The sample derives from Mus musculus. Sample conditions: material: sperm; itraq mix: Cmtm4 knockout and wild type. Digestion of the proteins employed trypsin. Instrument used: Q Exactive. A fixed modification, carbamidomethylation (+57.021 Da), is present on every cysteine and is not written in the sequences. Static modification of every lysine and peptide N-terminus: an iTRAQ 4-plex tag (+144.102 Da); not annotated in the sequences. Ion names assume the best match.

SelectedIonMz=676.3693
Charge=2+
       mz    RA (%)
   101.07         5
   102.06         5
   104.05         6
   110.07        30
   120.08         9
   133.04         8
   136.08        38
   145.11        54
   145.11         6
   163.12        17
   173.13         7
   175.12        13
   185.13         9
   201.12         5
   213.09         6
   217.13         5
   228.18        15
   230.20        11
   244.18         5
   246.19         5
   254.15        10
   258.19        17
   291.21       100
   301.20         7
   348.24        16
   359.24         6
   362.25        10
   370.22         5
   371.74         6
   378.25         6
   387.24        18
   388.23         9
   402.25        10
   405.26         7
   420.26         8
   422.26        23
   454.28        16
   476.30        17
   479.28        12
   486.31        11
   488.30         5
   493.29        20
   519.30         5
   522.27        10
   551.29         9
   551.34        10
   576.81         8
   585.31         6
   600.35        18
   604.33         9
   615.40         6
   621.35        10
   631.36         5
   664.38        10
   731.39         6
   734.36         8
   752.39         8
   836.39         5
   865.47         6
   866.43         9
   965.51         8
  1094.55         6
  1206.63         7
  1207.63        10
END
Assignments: y_1 +K = 291.21 | y_2 +M = 422.26 | y_3 +A = 493.29 | y_4 +Q = 621.35 | y_5 +M = 752.39 | y_6 +N = 866.43 | y_7 +V = 965.51 | y_8 +E = 1094.55 | b_1 +L = 258.19 | b_2 +E = 387.24 | b_3 +V = 486.31 | b_4 +N = 600.35 | b_5 +M = 731.39 | y_4-NH3 = 604.33 | a_1 = 230.20 | a_2 = 359.24 | imm Q = 101.07 | imm E = 102.06 | imm M = 104.05 | intact tag = 145.11
Leading candidate: LEVNMQAMK
Assignment confidence: confident
Modifications: only the fixed ones | Elemental formula: C52[13C]6H102N14[15N]2O16S2 | Theoretical neutral mass: 1350.7243 Da | Protein's organism: Mus musculus | Precursor neutral mass: 1350.724 Da